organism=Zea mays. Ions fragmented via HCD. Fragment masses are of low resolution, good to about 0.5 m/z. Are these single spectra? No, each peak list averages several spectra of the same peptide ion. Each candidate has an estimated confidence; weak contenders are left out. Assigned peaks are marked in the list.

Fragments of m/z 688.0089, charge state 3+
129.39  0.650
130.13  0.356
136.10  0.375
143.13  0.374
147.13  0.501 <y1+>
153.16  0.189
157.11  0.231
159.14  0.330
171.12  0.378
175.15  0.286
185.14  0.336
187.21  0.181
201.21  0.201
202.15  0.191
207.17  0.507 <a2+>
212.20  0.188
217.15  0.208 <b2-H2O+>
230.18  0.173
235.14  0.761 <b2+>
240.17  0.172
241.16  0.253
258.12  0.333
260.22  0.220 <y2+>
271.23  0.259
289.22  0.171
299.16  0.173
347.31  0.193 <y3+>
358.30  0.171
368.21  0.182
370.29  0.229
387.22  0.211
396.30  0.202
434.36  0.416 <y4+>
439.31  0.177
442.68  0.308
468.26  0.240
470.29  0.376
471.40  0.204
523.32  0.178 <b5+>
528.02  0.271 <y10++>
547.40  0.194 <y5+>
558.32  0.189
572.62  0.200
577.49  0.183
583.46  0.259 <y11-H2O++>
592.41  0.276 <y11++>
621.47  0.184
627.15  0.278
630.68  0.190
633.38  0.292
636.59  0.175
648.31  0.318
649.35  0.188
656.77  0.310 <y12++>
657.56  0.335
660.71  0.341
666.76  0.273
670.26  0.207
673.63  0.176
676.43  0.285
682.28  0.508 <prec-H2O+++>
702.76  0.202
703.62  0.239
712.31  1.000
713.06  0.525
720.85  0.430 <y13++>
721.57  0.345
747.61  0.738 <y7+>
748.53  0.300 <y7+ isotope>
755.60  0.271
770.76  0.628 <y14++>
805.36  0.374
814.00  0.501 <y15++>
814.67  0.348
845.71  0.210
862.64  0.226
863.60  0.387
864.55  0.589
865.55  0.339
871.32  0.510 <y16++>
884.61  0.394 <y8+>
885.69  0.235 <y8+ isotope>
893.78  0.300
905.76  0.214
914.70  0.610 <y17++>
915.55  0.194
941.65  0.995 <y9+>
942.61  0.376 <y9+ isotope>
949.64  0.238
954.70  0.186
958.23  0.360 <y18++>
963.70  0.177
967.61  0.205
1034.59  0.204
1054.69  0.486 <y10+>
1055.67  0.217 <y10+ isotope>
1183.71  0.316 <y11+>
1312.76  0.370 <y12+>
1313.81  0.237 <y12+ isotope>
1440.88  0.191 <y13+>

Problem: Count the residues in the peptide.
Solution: A total of 19 residues.

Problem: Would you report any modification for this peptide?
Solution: The answer is yes: oxidation on M1.

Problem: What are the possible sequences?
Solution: M[Oxidation]SSNSVQEELGHSLLSSIK
ID confidence: very high

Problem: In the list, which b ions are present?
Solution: b2 and b5.

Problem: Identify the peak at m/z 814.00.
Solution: m/z 814.00 corresponds to y15++, i.e. the last 15 residues (SVQEELGHSLLSSIK), charge 2+.

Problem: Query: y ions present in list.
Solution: y1, y2, y3, y4, y5, y7, y8, y9, y10, y11, y12, y13, y14, y15, y16, y17 and y18.